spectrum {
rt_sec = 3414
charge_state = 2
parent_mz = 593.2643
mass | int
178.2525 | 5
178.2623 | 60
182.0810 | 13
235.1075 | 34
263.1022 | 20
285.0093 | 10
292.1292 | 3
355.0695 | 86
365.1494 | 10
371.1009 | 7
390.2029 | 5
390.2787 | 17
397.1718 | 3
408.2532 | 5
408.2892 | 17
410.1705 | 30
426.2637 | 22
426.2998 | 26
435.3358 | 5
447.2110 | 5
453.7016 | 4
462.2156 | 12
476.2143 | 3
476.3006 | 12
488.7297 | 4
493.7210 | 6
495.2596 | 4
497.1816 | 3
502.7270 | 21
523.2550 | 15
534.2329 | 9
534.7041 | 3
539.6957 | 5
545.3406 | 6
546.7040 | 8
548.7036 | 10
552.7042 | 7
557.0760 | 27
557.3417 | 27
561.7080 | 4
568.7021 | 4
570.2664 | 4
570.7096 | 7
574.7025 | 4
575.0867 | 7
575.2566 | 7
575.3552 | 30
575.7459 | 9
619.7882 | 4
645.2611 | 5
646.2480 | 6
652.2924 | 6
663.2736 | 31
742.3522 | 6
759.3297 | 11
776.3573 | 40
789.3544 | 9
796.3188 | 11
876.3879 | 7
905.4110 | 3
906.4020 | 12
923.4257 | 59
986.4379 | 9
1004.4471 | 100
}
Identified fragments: y1 +Y at 182.0810, y3 +SQ at 397.1718, y4 +H at 534.2329, y5 +E at 663.2736, y6 +I at 776.3573, y7 +F at 923.4257, y7²⁺ at 462.2156, b2 +DF at 263.1022, b3 +F at 410.1705, b4 +I at 523.2550, b5 +E at 652.2924, b6 +H at 789.3544, b7 +S at 876.3879, b8 +Q at 1004.4471, b8²⁺ at 502.7270, y2-H2O at 292.1292, y5-H2O at 645.2611, y5-NH3 at 646.2480, y6-NH3 at 759.3297, y7-H2O at 905.4110, y7-NH3 at 906.4020, y7-NH3²⁺ at 453.7016, b8-H2O at 986.4379, b8-H2O²⁺ at 493.7210, a2 at 235.1075, a4 at 495.2596, int FIE at 390.2029
Likeliest peptide: DFFIEHSQY (confidence 99%)
Chemical formula: C56H72N12O17
Calculated mass: 1184.5138 Da
Precursor mass error: +0.2 ppm
Intensity explained: 49%
Backbone bonds with an ion: 7 of 8
Source protein: Intraflagellar transport protein 140 homolog (IFT140, Q96RY7)
Position in protein: 1131-1139
Measured neutral mass: 1184.514 Da

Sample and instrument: The sample was taken from Homo sapiens. Conditions of this sample: material: brain tumor tissue; clinical group: medulloblastoma; extract: HLA class I immunoprecipitation (W6/32). Was there a digestion step? No, the peptides were measured without protease treatment. Instrument: Orbitrap Fusion Lumos (fragmentation by CID).